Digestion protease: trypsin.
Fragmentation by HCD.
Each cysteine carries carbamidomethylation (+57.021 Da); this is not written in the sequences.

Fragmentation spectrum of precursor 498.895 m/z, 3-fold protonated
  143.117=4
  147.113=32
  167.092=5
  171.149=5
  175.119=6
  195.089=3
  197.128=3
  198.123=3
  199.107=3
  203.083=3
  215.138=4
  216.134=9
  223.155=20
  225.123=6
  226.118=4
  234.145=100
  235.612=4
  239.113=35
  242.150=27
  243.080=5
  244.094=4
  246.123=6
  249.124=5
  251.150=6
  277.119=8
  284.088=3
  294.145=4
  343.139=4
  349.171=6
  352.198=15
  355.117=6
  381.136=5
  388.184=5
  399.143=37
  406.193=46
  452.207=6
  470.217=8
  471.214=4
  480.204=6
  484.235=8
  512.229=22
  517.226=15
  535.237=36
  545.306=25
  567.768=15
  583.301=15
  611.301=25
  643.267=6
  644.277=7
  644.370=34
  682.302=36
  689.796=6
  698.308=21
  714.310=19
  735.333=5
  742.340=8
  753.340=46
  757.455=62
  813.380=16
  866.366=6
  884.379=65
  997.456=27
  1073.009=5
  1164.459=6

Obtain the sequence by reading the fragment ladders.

The neutral mass of the precursor (m/z 498.895, 3+) is 1493.663 Da.

y fragments, read from the C-terminus, starting with one water and one proton (19.018):
y1 147.113: +128.095 = K
y2 234.145: +87.032 = S
y3 349.171: +115.026 = D
y4 406.193: +57.022 = G
y5 535.237: +129.044 = E
y6 682.302: +147.065 = F
y7 753.340: +71.038 = A
y8 884.379: +131.039 = M
y9 997.456: +113.077 = L/I
MH+ minus the last y ion: 497.21 = a gap that this step does not resolve

b ladder (N-terminus first), start = proton (1.007):
b 611.301: +610.294 = a gap that this step does not resolve
b 742.340: +131.039 = M
b 813.380: +71.040 = A

The steps fix <497.21>LMAFEGDSK, where a mass stands for residues that they leave open. L stands for leucine or isoleucine, which have the same mass.

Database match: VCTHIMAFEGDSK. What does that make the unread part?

497.21 Da is VC[Carbamidomethyl]TH, whose residues add up to 497.206.
Peptide mass: 1493.664 Da (calculated).

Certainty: 0.99
Identified fragments:
147.113 y1
195.089 y4-NH3²⁺
203.083 int(MA)
216.134 y2-H2O
223.155 int(HI-CO)
234.145 y2
239.113 int(TH)
249.124 int(FE-CO)
251.150 int(HI)
277.119 int(FE)
343.139 b3-H2O
349.171 y3
352.198 int(THI)
381.136 int(CTH-H2O)
388.184 y4-H2O
399.143 int(CTH)
406.193 y4
480.204 b4-H2O
512.229 int(CTHI)
517.226 y5-H2O
535.237 y5
567.768 y10²⁺
583.301 a5
611.301 b5
682.302 y6
689.796 y12-NH3²⁺
698.308 y12²⁺
735.333 y7-H2O
742.340 b6
753.340 y7
813.380 b7
866.366 y8-H2O
884.379 y8
997.456 y9